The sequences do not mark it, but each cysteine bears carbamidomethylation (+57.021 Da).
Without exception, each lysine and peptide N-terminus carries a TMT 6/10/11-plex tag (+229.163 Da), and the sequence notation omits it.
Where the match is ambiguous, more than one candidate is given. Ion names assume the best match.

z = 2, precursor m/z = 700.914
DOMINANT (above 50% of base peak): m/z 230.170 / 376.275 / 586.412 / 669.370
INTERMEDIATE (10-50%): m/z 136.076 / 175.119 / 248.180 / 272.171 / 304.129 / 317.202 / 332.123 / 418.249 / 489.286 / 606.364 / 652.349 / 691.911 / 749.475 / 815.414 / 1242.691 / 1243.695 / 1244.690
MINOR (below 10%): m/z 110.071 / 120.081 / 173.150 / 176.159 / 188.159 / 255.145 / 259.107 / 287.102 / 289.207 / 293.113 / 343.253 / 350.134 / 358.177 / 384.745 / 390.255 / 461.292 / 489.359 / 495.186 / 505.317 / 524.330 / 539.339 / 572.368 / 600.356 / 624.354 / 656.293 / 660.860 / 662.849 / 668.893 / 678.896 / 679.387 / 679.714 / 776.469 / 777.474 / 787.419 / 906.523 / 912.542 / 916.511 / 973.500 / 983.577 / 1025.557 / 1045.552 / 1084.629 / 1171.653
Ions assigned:
376.275 y1
489.359 y2
586.412 y3
749.475 y4
912.542 y5
983.577 y6
1084.629 y7
317.202 b1
418.249 b2
489.286 b3
652.349 b4
815.414 b5
1025.557 b7
289.207 a1
390.255 a2
461.292 a3
624.354 a4
787.419 a5
691.911 precursor-18^2+
136.076 imm Y
230.170 whole tag
Peptide: STAYYPLK
Assignment confidence: 99%
Intensity explained: 48%; Bonds covered: 7 of 7; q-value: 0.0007; Specificity: one end was not made by the enzyme

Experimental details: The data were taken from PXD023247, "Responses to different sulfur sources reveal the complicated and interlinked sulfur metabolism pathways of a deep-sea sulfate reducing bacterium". This one is from Oceanidesulfovibrio marinus. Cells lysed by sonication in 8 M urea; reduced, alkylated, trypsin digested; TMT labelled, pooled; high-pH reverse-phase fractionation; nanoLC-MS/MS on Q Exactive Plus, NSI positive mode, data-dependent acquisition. Proteolysis: trypsin. Fragmentation by HCD; spectra measured on Q Exactive Plus.